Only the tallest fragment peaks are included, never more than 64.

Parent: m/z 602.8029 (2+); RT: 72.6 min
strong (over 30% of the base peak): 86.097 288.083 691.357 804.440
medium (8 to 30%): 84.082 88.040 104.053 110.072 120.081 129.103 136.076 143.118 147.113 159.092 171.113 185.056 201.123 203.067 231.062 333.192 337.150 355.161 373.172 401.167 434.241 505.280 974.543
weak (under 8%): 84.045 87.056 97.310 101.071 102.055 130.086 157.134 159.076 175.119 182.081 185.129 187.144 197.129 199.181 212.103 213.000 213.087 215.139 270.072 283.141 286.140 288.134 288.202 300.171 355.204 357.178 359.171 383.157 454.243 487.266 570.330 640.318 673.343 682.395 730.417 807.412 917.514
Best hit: DN(deam)GIIWATWK, very strong, 99%
Calculated mass: 1203.5924 Da
Matched intensity: 70%
Protein match: Fibrinogen gamma chain (FGG, P02679)
Organism: Homo sapiens
Measured neutral mass: 1203.591 Da
Order taken from the database: D1-N2
Ions assigned:
* 86.097 = immonium L/I
* 804.440 = y6
* 288.083 = b3
* 691.357 = y5
* 373.172 = a4
* 231.062 = b2
* 505.280 = y4
* 333.192 = y2
* 143.118 = GI-CO internal
* 434.241 = y3
* 147.113 = y1
* 129.103 = y1-H2O
* 401.167 = b4
* 974.543 = y8
* 159.092 = immonium W
* 84.082 = immonium K-NH3
* 203.067 = a2
* 88.040 = a1
* 171.113 = GI internal
* 286.140 = N(deam)GI internal
* 130.086 = y1-NH3
* 383.157 = b4-H2O
* 300.171 = IW internal
* 270.072 = b3-H2O
* 359.171 = WAT internal
* 288.134 = TW internal
* 487.266 = y4-H2O
* 673.343 = y5-H2O

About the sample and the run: The material is from Homo sapiens. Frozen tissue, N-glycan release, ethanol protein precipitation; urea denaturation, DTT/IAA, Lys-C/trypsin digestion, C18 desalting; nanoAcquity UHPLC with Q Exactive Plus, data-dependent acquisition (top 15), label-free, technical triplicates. Recorded for this sample: material: lung tissue; clinical group: lung adenocarcinoma tumor; method: nanoLC-MS/MS, Q Exactive Plus, data-dependent, label-free. Frag. method: HCD.